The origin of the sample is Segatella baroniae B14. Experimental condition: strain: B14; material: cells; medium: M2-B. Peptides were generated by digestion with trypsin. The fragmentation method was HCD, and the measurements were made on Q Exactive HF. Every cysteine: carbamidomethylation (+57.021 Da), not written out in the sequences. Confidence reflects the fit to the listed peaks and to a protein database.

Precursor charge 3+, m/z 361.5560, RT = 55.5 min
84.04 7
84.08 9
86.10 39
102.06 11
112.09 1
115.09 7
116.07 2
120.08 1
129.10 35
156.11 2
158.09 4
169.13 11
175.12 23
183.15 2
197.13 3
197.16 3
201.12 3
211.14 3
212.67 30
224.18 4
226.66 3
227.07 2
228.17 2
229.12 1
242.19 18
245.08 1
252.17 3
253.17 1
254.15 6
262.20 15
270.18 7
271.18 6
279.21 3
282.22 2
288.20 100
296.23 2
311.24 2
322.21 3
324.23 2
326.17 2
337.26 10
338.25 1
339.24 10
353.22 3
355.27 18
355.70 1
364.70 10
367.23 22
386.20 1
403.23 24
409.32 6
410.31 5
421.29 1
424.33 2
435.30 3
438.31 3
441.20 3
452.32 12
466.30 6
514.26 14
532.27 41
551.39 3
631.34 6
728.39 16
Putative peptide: LKIPVEDLR
P(correct): 98%
Calculated monoisotopic mass: 1081.6495 Da | Error: -3.1 ppm | Intensity explained: 71% | Cleavages seen: 7 of 8 | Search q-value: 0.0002 | Protein: Acyl carrier protein (acpP, D8DVZ7) | Species: Segatella baroniae | Measured neutral mass: 1081.646 Da | Residues the ladder does not order: L1-K2
Assignments: 175.12 -> y1, 288.20 -> y2, 403.23 -> y3, 532.27 -> y4, 631.34 -> y5, 728.39 -> y6, 364.70 -> y6^2, 242.19 -> b2, 355.27 -> b3, 452.32 -> b4, 226.66 -> b4^2, 551.39 -> b5, 158.09 -> y1-NH3, 271.18 -> y2-NH3, 386.20 -> y3-NH3, 514.26 -> y4-H2O, 355.70 -> y6-H2O^2, 224.18 -> b2-H2O, 337.26 -> b3-H2O, 169.13 -> b3-H2O^2, 435.30 -> b4-NH3, 424.33 -> a4, 183.15 -> int(IP-CO), 197.13 -> int(PV), 201.12 -> int(VE-CO), 211.14 -> int(IP), 227.07 -> int(ED-H2O), 229.12 -> int(VE), 245.08 -> int(ED), 326.17 -> int(PVE), 339.24 -> int(KIP), 438.31 -> int(KIPV), 441.20 -> int(PVED), 84.04 -> imm E-H2O, 84.08 -> imm K-NH3, 86.10 -> imm L/I, 102.06 -> imm E, 112.09 -> imm R-NH3